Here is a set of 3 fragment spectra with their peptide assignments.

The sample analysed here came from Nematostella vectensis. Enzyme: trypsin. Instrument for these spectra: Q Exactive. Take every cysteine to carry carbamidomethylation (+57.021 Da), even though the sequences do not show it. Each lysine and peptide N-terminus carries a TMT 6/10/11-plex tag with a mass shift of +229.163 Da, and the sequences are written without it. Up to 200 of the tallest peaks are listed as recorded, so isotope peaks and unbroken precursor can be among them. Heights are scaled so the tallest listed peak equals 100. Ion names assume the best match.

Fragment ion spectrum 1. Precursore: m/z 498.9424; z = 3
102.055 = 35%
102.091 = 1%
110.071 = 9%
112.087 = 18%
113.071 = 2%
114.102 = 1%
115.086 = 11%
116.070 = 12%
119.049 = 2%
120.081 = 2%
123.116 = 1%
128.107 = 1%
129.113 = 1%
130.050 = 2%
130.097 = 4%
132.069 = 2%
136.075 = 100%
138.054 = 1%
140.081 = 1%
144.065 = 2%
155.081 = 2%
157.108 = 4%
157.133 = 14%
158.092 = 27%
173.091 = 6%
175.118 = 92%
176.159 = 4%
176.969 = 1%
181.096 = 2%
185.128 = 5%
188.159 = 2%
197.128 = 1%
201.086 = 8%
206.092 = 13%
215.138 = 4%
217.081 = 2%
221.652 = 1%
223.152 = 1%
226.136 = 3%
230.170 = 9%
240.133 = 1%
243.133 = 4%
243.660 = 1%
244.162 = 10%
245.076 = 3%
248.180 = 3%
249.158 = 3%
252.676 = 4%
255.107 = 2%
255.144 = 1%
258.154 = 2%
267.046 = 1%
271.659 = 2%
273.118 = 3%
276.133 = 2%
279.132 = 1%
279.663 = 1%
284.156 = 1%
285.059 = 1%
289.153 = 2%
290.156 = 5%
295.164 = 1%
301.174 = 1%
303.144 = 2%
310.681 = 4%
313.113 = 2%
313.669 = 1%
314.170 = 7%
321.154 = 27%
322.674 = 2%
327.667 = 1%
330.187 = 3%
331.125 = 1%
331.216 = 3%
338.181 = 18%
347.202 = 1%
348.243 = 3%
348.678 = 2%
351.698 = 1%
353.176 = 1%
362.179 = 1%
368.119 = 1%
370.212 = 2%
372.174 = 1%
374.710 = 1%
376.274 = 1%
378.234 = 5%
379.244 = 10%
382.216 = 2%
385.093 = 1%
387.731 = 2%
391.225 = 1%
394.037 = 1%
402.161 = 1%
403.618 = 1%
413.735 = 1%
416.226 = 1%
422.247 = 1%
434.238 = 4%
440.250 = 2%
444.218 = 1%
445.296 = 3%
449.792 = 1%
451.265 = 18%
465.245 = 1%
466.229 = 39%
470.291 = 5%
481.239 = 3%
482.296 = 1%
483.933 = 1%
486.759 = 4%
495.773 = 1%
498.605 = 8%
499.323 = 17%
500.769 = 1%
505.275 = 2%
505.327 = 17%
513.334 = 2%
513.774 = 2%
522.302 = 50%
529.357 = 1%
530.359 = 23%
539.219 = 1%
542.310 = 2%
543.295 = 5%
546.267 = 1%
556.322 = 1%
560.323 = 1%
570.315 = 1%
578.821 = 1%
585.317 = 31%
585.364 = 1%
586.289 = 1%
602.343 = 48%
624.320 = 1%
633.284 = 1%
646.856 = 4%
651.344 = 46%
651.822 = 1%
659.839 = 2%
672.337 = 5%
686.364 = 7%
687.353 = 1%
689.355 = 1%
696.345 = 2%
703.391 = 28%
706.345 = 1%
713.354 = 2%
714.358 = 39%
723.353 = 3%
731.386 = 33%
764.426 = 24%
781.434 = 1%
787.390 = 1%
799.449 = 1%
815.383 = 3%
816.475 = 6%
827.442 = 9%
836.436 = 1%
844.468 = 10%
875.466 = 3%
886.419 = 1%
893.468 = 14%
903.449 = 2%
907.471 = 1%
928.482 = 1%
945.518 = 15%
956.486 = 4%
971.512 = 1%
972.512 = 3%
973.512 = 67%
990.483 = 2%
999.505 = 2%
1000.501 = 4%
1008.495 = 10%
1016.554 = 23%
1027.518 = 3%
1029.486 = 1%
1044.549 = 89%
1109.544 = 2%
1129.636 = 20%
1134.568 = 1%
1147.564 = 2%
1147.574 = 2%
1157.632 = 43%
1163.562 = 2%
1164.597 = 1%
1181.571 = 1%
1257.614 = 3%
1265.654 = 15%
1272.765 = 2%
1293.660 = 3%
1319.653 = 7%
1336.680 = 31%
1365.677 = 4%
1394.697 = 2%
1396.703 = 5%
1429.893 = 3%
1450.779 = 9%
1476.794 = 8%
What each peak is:
imm(E) 102.055
imm(R-NH3) 112.087
imm(R) 129.113
imm(Y) 136.075
y1-H2O 157.108
AL-CO internal 157.133
y1-NH3 158.092
EA-CO internal 173.091
y1 175.118
AL internal 185.128
EA internal 201.086
EL-CO internal 215.138
DE-CO internal 217.081
y3 2+ 226.136
intact tag 230.170
EL internal 243.133
b2 2+ 244.162
DE internal 245.076
LEA internal 314.170
y2-NH3 321.154
b1 331.216
y2 338.181
ELE internal 372.174
b5-H2O 2+ 413.735
y3-NH3 434.238
y3 451.265
b2-NH3 470.291
y4-NH3 505.275
b7-H2O 2+ 513.774
y4 522.302
b8-H2O 2+ 570.315
b3-NH3 585.317
b3 602.343
y5 651.344
a4 703.391
b4-NH3 714.358
b4 731.386
y6 764.426
a5 816.475
b5-NH3 827.442
b5 844.468
y7-H2O 875.466
y7 893.468
a6 945.518
b6-NH3 956.486
b6 973.512
y8-H2O 990.483
y8 1008.495
a7 1016.554
b7-NH3 1027.518
b7 1044.549
a8 1129.636
y9-NH3 1147.574
b8 1157.632
y9 1164.597
Sequence: TRDELEALYR
Reliability: 0.99
Next best: -

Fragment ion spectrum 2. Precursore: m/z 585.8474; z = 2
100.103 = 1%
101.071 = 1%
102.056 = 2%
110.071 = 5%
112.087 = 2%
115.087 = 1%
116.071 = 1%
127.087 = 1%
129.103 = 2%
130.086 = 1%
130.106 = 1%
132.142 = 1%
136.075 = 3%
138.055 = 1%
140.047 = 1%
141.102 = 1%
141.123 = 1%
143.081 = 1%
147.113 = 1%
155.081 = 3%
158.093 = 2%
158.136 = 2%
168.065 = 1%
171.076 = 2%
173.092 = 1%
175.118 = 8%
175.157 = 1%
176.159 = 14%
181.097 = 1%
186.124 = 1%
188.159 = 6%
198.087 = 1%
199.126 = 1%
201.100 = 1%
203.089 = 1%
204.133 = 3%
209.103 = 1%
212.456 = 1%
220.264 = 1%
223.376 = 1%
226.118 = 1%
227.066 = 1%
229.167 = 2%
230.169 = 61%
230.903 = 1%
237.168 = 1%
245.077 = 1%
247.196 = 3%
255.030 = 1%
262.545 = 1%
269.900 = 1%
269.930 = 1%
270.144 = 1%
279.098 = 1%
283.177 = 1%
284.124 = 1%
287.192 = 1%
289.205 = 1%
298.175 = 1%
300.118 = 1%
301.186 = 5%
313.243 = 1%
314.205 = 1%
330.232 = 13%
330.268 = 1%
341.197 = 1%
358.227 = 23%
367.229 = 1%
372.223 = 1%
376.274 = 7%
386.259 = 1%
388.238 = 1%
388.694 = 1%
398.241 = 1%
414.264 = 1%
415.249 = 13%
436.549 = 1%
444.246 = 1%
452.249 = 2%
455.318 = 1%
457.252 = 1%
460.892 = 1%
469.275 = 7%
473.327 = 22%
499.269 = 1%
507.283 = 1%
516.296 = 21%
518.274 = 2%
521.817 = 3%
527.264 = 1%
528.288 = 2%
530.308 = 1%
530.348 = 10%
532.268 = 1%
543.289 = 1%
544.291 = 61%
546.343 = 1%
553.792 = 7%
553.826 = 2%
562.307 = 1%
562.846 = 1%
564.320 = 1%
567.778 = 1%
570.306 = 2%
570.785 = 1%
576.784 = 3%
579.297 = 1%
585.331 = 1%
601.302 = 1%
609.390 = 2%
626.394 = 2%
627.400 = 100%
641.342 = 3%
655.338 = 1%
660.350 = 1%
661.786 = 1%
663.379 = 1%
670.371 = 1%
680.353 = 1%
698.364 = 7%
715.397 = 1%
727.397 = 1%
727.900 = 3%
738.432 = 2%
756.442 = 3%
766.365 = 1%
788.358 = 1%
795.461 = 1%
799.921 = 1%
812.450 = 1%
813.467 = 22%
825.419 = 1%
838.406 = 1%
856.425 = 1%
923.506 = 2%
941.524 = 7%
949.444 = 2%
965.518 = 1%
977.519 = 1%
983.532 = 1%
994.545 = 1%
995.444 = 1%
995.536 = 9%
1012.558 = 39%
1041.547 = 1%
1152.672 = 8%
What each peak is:
imm(Q) 101.071
imm(E) 102.056
PG-CO internal 127.087
PG internal 155.081
intact tag 230.169
GEP internal 284.124
y4 2+ 314.205
a1 330.232
b1 358.227
y1 376.274
b2 415.249
y2-H2O 455.318
y2 473.327
a3 516.296
b3-NH3 527.264
y3 530.348
b3 544.291
y4-H2O 609.390
y4 627.400
b4 641.342
a5 670.371
b5-H2O 680.353
b5 698.364
y5-H2O 738.432
y5 756.442
y6 813.467
Sequence: QGEPGPK
Reliability: 0.99
Next best: -

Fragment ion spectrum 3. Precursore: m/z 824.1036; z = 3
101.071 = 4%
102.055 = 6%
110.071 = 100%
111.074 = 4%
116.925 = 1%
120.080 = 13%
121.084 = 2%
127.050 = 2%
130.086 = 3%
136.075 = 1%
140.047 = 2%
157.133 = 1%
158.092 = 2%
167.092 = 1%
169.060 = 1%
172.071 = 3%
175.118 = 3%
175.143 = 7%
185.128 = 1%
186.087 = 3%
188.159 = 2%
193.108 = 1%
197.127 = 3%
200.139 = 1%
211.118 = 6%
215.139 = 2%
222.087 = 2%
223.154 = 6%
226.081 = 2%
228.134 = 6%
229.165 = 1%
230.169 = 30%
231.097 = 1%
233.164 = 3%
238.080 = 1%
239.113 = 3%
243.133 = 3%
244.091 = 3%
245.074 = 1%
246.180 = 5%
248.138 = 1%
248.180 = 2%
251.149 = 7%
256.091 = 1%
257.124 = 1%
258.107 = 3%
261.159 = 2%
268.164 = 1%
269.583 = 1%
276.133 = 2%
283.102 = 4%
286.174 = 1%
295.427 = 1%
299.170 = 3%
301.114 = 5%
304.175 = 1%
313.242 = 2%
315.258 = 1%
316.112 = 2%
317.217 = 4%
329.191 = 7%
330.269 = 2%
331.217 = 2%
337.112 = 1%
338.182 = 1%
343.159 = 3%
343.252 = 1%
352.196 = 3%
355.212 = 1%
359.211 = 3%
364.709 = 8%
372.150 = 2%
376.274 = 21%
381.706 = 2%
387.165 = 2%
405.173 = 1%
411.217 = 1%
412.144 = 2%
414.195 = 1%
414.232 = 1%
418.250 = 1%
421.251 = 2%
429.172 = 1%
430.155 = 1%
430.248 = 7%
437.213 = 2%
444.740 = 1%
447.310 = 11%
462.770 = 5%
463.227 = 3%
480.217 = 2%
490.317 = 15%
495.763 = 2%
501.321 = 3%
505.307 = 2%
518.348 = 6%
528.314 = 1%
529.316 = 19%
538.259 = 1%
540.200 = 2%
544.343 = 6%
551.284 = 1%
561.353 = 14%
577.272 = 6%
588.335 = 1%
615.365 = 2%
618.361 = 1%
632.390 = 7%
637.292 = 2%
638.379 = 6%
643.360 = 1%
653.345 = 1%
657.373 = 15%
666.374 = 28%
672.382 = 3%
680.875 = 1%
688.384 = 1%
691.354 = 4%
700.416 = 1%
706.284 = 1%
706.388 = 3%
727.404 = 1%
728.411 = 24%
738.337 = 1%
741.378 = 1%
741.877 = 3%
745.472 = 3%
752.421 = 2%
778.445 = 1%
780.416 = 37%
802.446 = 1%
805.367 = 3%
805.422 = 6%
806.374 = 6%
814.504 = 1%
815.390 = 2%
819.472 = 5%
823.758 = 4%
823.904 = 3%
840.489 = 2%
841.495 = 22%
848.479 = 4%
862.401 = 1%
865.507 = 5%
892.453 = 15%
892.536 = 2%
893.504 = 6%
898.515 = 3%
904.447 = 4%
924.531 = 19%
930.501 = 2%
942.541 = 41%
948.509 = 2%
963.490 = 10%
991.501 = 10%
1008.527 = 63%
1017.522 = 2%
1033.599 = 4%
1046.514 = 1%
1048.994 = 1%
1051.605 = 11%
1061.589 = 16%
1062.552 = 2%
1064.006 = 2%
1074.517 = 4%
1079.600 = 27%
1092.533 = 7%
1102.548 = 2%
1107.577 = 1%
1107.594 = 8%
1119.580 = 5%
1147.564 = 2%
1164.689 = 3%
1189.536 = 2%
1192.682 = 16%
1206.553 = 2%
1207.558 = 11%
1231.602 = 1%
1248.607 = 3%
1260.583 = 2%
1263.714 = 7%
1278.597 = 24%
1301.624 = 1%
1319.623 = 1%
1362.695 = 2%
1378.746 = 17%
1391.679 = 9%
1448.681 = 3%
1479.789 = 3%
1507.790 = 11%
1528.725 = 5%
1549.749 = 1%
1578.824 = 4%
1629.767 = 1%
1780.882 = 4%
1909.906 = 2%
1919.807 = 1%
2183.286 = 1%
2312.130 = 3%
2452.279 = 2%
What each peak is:
imm(Q) 101.071
imm(E) 102.055
imm(H) 110.071
imm(H) iso1 111.074
AL-CO internal 157.133
AN-CO internal 158.092
AL internal 185.128
AN internal 186.087
LT-H2O internal 197.127
VQ-CO internal 200.139
TH-CO internal 211.118
LT internal 215.139
HL-CO internal 223.154
VQ internal 228.134
intact tag 230.169
TH internal 239.113
DE internal 245.074
HL internal 251.149
ALT-H2O internal 268.164
ALT internal 286.174
AVQ internal 299.170
ADE internal 316.112
a1 331.217
LTH internal 352.196
b1 359.211
y1 376.274
QALT internal 414.232
DEAN internal 430.155
b2 430.248
HLAD internal 437.213
y2 490.317
a3 501.321
b3 529.316
y8-NH3 2+ 538.259
y3 561.353
b9-NH3 2+ 588.335
b4 657.373
y4-H2O 672.382
b11-H2O 2+ 680.875
a5 700.416
b5 728.411
y5 805.422
y13 2+ 815.390
b6 841.495
y6 892.453
b7-H2O 924.531
b7 942.541
y7 963.490
a8 1051.605
b8-H2O 1061.589
y8-H2O 1074.517
b8 1079.600
y8 1092.533
a9 1164.689
b9 1192.682
y9 1207.558
y10-H2O 1260.583
b10 1263.714
y10 1278.597
b11 1378.746
y11 1391.679
a12 1479.789
b12 1507.790
y12 1528.725
b13 1578.824
b15 1780.882
Sequence: EAVQALTHLADEASDEANK
Reliability: 0.90
Next best: -